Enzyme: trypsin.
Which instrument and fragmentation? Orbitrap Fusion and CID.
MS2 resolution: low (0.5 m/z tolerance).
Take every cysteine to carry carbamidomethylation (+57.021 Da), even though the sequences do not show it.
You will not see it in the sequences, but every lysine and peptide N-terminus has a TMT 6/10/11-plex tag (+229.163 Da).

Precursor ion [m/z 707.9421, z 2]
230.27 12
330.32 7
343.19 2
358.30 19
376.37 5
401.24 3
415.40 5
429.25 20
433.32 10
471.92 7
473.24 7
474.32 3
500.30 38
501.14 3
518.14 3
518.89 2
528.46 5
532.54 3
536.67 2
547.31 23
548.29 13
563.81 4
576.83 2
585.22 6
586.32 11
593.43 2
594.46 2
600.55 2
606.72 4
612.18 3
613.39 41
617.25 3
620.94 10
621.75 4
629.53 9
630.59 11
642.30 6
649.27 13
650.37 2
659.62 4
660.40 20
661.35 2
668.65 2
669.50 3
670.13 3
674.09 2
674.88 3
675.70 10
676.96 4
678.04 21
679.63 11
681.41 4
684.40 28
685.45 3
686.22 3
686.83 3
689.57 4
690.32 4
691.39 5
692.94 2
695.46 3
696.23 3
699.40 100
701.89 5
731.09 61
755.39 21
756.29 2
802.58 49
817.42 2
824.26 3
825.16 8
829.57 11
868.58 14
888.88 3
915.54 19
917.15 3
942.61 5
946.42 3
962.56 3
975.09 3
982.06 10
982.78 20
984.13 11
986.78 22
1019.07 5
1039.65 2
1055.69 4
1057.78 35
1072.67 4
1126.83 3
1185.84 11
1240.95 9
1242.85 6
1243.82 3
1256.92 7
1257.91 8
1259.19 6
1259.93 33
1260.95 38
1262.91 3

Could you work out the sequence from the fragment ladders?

Precursor: m/z 707.9421; charge: 2+; neutral mass: 1413.870 Da.

From the C-terminus, the y series, with water plus one proton (19.018) as its origin:
y1 376.37: +357.35 = K(+229.16)
y2 433.32: +56.95 = G
y3 547.31: +113.99 = N
y4 660.40: +113.09 = L/I
y6 802.58: +142.18 = a mass that would fit A + A
y7 915.54: +112.96 = L/I
y8 986.78: +71.24 = A
y9 1057.78: +71.00 = A
MH+ exceeds the last y ion by 357.10, corresponding to Q with the terminal +229.16

b series, reading in from the N-terminus, initial value a proton (1.007):
b2 429.25: +428.24 = a gap that may be A + Q, after taking off the terminal +229.16 (this step gives no order)
b3 500.30: +71.05 = A
b4 613.39: +113.09 = L/I
b5 684.40: +71.01 = A
b6 755.39: +70.99 = A
b7 868.58: +113.19 = L/I
Final b -> MH+ less water: 528.29 = a gap (residues unknown)

With a calculated mass of 1413.871 Da, QAAIAALNGK is the matched peptide. Telling L from I takes more than these masses.

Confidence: 99%
Fragment ions:
699.40  parent-H2O²⁺
802.58  y6
613.39  b4
500.30  b3
1057.78  y9
684.40  b5
547.31  y3
986.78  y8
755.39  b6
660.40  y4
429.25  b2
358.30  b1 or y1-H2O
915.54  y7
868.58  b7
433.32  y2
330.32  a1
376.37  y1
501.14  b3 13C
401.24  a2
685.45  b5 13C
661.35  y4 13C
756.29  b6 13C